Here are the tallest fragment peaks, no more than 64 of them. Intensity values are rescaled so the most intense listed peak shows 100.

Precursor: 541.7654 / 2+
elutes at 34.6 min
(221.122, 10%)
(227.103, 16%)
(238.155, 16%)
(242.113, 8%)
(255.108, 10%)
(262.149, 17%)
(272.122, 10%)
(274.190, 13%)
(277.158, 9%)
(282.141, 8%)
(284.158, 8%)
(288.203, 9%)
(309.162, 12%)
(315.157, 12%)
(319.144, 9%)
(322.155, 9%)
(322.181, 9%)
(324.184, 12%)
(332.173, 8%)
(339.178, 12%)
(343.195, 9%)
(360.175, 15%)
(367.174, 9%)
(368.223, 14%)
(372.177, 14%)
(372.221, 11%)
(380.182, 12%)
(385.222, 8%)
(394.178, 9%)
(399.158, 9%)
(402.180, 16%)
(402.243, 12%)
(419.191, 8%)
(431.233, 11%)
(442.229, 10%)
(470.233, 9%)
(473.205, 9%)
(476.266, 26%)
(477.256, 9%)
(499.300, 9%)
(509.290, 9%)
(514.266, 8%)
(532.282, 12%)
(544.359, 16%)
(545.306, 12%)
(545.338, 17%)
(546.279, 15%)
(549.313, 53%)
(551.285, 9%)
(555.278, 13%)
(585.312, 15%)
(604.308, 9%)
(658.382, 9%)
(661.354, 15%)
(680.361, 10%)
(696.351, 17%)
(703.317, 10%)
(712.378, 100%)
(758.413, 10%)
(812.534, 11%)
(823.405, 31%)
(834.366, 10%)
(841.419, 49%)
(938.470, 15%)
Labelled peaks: 402.243 [y3 +LNR]; 549.313 [y4 +F]; 712.378 [y5 +Y]; 841.419 [y6 +E]; 938.470 [y7 +P]; 242.113 [b3 +SGP]; 385.222 [y3-NH3]; 532.282 [y4-NH3]; 823.405 [y6-H2O]
Proposed sequence: SGPEYFLNR [firm, 99%]
Elemental formula: C49H71N13O15 | Calculated mass: 1081.5193 Da | Precursor error: -2.8 ppm | Explained intensity: 31% | Backbone bonds with an ion: 5 of 8 | Neutral mass: 1081.516 Da

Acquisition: The sample comes from Arabidopsis thaliana. Sample conditions: extract: IgG bead affinity purification, in-gel tryptic digest. The proteins were cleaved with trypsin. Spectrometer: maXis.